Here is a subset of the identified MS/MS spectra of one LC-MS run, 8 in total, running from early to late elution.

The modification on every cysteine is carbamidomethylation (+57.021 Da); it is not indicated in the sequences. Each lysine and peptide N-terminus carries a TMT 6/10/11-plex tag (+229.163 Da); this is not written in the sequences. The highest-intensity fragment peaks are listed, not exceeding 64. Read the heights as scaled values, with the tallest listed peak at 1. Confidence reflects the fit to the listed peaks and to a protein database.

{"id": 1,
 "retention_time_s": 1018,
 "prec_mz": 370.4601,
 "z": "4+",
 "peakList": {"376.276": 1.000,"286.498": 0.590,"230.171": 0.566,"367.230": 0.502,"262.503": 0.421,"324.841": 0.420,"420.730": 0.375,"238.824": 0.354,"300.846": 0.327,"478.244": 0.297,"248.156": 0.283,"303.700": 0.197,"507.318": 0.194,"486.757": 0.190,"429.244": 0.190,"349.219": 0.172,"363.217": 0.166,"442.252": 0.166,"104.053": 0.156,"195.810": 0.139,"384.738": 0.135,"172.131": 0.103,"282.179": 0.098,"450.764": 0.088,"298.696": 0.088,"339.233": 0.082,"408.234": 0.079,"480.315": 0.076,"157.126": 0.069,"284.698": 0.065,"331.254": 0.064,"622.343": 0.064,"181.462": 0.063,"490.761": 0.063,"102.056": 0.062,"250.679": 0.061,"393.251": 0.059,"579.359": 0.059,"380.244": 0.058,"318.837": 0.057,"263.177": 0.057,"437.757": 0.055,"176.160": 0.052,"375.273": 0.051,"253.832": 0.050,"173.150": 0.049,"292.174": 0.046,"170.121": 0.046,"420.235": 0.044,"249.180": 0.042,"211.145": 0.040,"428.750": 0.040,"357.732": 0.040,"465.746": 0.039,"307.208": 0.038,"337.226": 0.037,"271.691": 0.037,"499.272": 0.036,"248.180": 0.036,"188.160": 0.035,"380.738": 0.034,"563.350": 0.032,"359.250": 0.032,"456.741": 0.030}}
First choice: RRAEDDMK
Assignment confidence: 0.95
Error: +2.4 ppm
Residues the ladder does not order: R1-R2
Interpreted peaks: 376.276 (y1); 507.318 (y2); 622.343 (y3); 271.691 (b2++); 181.462 (b2+++); 307.208 (b3++); 248.156 (b4+++); 429.244 (b5++); 286.498 (b5+++); 486.757 (b6++); 324.841 (b6+++); 359.250 (y1-NH3); 263.177 (b2-NH3++); 298.696 (b3-NH3++); 363.217 (b4-NH3++); 420.235 (b5-H2O++); 420.730 (b5-NH3++); 478.244 (b6-NH3++); 102.056 (imm(E)); 104.053 (imm(M)); 230.171 (cleaved tag)

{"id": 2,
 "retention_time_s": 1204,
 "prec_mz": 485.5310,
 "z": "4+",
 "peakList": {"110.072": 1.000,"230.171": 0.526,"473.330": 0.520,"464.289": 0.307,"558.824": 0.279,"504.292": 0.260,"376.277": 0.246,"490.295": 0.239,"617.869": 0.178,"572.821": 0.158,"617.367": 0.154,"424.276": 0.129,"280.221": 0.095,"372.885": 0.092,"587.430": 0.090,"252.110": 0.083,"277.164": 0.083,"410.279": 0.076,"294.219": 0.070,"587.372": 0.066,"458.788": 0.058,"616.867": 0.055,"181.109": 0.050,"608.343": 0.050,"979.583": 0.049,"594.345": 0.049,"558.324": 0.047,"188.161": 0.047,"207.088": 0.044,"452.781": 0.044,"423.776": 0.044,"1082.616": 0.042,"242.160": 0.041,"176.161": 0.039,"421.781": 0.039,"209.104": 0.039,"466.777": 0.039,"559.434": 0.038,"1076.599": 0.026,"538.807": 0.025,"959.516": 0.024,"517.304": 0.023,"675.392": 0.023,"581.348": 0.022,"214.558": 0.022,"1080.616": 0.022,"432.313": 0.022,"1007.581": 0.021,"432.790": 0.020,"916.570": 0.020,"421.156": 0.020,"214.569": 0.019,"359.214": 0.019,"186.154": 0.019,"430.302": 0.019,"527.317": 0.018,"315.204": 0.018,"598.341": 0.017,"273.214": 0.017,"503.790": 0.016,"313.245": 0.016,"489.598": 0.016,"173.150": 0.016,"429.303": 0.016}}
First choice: KPYCHAHNPK
Assignment confidence: 0.99
Error: +4.2 ppm
Residues the ladder does not order: P2-Y3
Interpreted peaks: 376.277 (y1); 473.330 (y2); 587.372 (y3); 587.430 (b1); 294.219 (b1++); 424.276 (b3++); 1007.581 (b4); 504.292 (b4++); 572.821 (b5++); 608.343 (b6++); 489.598 (b8+++); 559.434 (a1); 979.583 (a4); 181.109 (HA-CO internal); 209.104 (HA internal); 252.110 (HN internal); 421.156 (PYC internal); 110.072 (imm(H)); 230.171 (cleaved tag)

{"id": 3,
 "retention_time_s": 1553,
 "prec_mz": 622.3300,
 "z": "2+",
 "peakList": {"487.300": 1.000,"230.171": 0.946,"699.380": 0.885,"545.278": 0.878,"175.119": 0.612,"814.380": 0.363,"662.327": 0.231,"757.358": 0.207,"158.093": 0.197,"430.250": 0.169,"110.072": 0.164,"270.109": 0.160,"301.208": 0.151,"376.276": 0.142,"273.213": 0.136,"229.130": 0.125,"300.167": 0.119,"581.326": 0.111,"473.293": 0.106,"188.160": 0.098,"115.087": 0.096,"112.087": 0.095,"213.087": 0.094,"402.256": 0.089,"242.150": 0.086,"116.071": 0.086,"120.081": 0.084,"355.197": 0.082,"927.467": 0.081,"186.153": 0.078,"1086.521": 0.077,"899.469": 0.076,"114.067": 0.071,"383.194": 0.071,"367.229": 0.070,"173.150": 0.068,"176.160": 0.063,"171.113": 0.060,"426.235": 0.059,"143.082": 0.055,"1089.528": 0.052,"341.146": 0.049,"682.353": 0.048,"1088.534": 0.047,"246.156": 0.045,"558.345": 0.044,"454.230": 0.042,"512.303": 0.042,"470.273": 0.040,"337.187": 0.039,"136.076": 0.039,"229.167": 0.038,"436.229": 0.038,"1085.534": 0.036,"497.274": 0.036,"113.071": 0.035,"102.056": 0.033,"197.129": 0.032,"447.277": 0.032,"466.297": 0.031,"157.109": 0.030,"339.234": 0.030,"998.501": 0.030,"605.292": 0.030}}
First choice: AEDPDGLAAR
Assignment confidence: 0.99
Error: +3.8 ppm
Residues the ladder does not order: P4-D5
Interpreted peaks: 175.119 (y1); 246.156 (y2); 487.300 (y5); 699.380 (y7); 301.208 (b1); 430.250 (b2); 545.278 (b3); 757.358 (b5); 814.380 (b6); 927.467 (b7); 998.501 (b8); 157.109 (y1-H2O); 158.093 (y1-NH3); 229.130 (y2-NH3); 300.167 (y3-NH3); 470.273 (y5-NH3); 682.353 (y7-NH3); 273.213 (a1); 402.256 (a2); 899.469 (a7); 115.087 (AA-CO internal); 143.082 (AA internal); 171.113 (GL internal); 213.087 (DP internal); 242.150 (GLA internal); 270.109 (PDG internal); 383.194 (PDGL internal); 454.230 (PDGLA internal); 102.056 (imm(E)); 112.087 (imm(R-NH3)); 230.171 (cleaved tag)

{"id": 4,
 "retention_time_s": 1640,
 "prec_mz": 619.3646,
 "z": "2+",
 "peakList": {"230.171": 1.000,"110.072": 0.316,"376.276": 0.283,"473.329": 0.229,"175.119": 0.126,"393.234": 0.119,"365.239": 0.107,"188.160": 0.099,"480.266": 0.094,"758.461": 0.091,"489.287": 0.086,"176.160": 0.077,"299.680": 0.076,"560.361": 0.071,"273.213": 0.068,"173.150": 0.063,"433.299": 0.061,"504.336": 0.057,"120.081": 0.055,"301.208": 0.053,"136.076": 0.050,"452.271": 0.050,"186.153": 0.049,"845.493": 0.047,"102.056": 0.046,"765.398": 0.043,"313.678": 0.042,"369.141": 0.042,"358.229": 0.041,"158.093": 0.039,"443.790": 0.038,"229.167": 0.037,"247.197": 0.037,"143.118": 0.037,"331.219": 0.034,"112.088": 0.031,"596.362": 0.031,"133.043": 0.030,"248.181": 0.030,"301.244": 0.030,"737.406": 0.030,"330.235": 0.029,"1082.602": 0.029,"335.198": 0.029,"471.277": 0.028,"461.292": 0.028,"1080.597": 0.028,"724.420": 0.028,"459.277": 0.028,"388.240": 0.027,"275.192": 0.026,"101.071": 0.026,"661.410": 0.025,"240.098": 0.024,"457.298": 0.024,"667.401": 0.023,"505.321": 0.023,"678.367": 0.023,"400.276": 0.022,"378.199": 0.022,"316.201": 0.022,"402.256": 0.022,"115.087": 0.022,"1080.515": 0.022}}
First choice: YSPTSPK
Assignment confidence: 0.99
Error: +2.2 ppm
Residues the ladder does not order: none
Interpreted peaks: 376.276 (y1); 473.329 (y2); 560.361 (y3); 661.410 (y4); 758.461 (y5); 845.493 (y6); 393.234 (b1); 480.266 (b2); 678.367 (b4); 765.398 (b5); 365.239 (a1); 452.271 (a2); 737.406 (a5); 136.076 (imm(Y)); 230.171 (cleaved tag)

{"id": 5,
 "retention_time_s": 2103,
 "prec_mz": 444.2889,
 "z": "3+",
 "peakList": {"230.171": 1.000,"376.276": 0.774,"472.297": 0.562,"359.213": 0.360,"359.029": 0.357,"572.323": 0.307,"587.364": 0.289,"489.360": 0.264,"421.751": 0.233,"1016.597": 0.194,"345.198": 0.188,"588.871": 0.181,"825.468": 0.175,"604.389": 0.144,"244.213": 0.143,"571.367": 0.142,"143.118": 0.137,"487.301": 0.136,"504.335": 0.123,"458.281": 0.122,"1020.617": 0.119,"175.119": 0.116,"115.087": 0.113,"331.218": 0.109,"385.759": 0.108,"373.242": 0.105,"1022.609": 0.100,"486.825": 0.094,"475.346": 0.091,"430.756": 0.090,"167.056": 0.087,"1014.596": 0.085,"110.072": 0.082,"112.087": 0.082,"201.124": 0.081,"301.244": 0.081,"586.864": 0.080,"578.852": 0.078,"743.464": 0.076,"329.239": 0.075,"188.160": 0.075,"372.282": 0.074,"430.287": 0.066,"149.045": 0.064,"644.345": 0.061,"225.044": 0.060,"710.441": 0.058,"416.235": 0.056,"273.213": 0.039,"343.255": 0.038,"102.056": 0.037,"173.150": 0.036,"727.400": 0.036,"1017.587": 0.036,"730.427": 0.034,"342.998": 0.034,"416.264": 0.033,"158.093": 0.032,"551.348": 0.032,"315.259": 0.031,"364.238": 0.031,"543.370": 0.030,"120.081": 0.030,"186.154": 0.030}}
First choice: EIVRDIK
Assignment confidence: 0.99
Error: +4.7 ppm
Residues the ladder does not order: none
Interpreted peaks: 376.276 (y1); 489.360 (y2); 604.389 (y3); 430.287 (y5++); 486.825 (y6++); 359.213 (b1); 472.297 (b2); 571.367 (b3); 364.238 (b4++); 421.751 (b5++); 587.364 (y3-NH3); 743.464 (y4-NH3); 710.441 (b4-NH3); 825.468 (b5-NH3); 331.218 (a1); 543.370 (a3); 102.056 (imm(E)); 112.087 (imm(R-NH3)); 230.171 (cleaved tag)

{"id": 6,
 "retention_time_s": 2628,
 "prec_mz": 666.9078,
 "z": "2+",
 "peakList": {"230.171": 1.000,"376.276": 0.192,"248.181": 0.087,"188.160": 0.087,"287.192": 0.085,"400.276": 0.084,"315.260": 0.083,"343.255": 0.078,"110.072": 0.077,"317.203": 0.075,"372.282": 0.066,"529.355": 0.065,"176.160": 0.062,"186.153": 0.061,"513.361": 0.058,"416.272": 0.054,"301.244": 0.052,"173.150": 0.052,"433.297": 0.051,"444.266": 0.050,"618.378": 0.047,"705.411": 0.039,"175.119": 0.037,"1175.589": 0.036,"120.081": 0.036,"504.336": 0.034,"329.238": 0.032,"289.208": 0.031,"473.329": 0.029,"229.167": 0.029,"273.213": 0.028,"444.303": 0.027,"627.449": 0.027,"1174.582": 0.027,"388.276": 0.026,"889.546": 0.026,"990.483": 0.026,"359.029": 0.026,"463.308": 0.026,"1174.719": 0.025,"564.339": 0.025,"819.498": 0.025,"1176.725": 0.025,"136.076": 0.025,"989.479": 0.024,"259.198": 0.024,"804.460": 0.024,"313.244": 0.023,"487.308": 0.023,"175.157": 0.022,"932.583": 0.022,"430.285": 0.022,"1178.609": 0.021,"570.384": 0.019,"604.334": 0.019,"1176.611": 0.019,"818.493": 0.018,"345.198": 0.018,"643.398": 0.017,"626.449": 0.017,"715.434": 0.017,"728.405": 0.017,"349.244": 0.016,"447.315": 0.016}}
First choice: SVLWNQK
Assignment confidence: 0.99
Error: +3.2 ppm
Residues the ladder does not order: none
Interpreted peaks: 376.276 (y1); 504.336 (y2); 618.378 (y3); 804.460 (y4); 317.203 (b1); 416.272 (b2); 529.355 (b3); 715.434 (b4); 487.308 (y2-NH3); 289.208 (a1); 388.276 (a2); 230.171 (cleaved tag)

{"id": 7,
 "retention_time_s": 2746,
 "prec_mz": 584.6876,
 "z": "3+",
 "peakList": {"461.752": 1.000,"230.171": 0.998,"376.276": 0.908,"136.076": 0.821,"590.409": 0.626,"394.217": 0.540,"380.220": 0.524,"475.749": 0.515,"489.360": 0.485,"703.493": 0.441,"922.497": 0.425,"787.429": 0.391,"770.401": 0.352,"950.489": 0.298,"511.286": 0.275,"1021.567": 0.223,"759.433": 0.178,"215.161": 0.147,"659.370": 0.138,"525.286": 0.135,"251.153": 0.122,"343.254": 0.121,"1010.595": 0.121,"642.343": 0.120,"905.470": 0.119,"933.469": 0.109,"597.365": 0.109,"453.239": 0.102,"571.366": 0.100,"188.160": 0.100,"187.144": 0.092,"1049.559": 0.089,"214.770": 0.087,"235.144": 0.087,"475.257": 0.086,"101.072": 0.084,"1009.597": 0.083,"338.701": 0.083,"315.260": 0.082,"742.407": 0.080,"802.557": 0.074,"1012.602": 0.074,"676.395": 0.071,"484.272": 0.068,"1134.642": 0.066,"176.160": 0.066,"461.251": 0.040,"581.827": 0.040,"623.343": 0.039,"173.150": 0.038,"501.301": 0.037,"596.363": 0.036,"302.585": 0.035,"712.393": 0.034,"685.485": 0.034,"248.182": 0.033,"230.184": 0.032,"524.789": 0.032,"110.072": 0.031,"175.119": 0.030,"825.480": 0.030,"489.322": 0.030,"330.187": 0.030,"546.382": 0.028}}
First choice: RDTGQYVLTLK
Assignment confidence: 0.99
Error: +3.6 ppm
Residues the ladder does not order: R1-D2, T3-G4
Interpreted peaks: 376.276 (y1); 489.360 (y2); 590.409 (y3); 703.493 (y4); 802.557 (y5); 501.301 (b2); 251.153 (b2++); 659.370 (b4); 330.187 (b4++); 787.429 (b5); 394.217 (b5++); 950.489 (b6); 475.749 (b6++); 1049.559 (b7); 525.286 (b7++); 581.827 (b8++); 685.485 (y4-H2O); 484.272 (b2-NH3); 642.343 (b4-NH3); 770.401 (b5-NH3); 933.469 (b6-NH3); 623.343 (b9-H2O++); 759.433 (a5); 922.497 (a6); 1021.567 (a7); 101.072 (imm(Q)); 136.076 (imm(Y)); 230.171 (cleaved tag)

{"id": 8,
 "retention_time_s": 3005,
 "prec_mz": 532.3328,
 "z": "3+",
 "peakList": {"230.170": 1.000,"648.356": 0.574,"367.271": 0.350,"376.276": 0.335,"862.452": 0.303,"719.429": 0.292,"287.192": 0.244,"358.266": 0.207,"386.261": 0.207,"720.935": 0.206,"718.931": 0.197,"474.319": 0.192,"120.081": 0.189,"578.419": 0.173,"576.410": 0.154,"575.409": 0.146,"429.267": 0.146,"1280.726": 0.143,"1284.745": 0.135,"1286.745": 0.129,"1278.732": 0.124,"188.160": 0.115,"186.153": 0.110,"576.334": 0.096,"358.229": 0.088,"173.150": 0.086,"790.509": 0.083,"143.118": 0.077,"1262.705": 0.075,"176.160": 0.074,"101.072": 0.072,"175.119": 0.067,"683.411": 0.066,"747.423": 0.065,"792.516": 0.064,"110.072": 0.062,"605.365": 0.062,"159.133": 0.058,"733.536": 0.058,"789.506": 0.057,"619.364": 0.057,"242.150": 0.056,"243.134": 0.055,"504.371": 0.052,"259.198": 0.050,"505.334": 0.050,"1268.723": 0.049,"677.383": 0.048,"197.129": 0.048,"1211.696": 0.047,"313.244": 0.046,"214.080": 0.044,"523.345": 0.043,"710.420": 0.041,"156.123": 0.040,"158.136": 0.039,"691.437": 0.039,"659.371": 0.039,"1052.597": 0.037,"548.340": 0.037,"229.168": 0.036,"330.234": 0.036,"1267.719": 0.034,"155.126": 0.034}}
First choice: GVFDVDKK
Assignment confidence: 0.99
Error: +4.2 ppm
Residues the ladder does not order: F3-D4
Interpreted peaks: 376.276 (y1); 733.536 (y2); 367.271 (y2++); 474.319 (y4++); 605.365 (y6++); 287.192 (b1); 386.261 (b2); 648.356 (b4); 747.423 (b5); 862.452 (b6); 259.198 (a1); 358.266 (a2); 505.334 (a3); 719.429 (a5); 120.081 (imm(F)); 230.170 (cleaved tag)

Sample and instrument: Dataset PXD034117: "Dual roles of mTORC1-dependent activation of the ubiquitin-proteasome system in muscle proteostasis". Species: Mus musculus. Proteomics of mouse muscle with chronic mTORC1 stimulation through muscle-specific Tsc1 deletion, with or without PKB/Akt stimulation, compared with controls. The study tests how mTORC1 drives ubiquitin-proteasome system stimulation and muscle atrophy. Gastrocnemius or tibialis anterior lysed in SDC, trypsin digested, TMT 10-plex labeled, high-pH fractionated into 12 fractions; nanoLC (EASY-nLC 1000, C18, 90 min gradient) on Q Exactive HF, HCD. Proteolytic enzyme: trypsin. The instrument used was Q Exactive HF.